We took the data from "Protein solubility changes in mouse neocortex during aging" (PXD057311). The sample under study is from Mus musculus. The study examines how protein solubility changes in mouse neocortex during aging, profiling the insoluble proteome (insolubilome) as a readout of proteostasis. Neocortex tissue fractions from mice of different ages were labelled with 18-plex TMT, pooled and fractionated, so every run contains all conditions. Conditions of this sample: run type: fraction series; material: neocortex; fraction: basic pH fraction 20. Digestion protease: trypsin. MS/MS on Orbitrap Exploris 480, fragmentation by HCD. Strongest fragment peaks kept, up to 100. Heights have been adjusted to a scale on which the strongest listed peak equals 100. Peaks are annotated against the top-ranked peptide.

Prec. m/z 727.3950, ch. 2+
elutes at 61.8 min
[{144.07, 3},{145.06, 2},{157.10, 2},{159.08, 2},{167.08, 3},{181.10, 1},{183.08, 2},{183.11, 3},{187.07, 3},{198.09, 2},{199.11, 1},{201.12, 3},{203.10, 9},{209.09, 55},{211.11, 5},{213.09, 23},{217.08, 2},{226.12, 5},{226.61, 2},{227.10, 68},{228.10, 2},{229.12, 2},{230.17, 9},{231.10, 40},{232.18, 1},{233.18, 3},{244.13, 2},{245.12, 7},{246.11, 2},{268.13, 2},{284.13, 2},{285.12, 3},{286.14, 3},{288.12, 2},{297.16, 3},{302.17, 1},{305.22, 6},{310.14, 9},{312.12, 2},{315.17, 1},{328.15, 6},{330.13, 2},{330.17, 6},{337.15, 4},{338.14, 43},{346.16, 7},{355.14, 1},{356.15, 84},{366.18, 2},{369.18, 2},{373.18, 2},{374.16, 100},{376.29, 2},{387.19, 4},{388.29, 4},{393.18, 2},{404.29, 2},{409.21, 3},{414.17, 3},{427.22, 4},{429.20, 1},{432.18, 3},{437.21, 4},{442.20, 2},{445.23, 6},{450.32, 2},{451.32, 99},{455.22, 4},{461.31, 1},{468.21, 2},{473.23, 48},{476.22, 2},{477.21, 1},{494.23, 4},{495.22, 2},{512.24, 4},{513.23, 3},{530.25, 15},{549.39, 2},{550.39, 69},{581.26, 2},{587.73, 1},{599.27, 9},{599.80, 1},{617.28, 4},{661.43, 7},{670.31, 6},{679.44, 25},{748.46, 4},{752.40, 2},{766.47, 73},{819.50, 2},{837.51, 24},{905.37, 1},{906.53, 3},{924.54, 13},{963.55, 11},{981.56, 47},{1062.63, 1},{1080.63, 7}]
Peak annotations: 451.32: y1 | 550.39: y2 | 679.44: y3 | 766.47: y4 | 837.51: y5 | 924.54: y6 | 981.56: y7 | 1080.63: y8 | 144.07: b1 | 245.12: b2 | 374.16: b3 | 473.23: b4 | 530.25: b5 | 617.28: b6 | 661.43: y3-18 | 748.46: y4-18 | 819.50: y5-18 | 906.53: y6-18 | 963.55: y7-18 | 1062.63: y8-18 | 227.10: b2-18 | 356.15: b3-18 | 455.22: b4-18 | 512.24: b5-18 | 599.27: b6-18 | 670.31: b7-18 | 346.16: a3 | 445.23: a4 | 145.06: internal GS | 157.10: internal VG | 159.08: internal SA | 201.12: internal EV-28 | 203.10: internal TE-28 | 211.11: internal EV-18 | 213.09: internal TE-18 | 217.08: internal SE | 226.12: internal VGS-18 | 228.10: internal SAS-18 | 229.12: internal EV | 231.10: internal TE | 244.13: internal VGS | 246.11: internal SAS | 268.13: internal EVG-18 | 286.14: internal EVG | 288.12: internal ASE | 315.17: internal VGSA | 330.17: internal TEV | 373.18: internal EVGS | 387.19: internal TEVG | 305.22: cleaved tag
Potential peptides:
  [Acetyl]-TTEVGSASEVK[TMTpro], almost certain
Modifications: acetylation on the N-terminus and a TMTpro tag on K11
Elemental formula: C55[13C]7H105N13[15N]2O24
Calculated monoisotopic mass: 1452.7632 Da
Explained intensity: 80%
Cleavages seen: 10 of 10
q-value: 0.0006
Protein match: Band 4.1-like protein 2 (Epb41l2, O70318)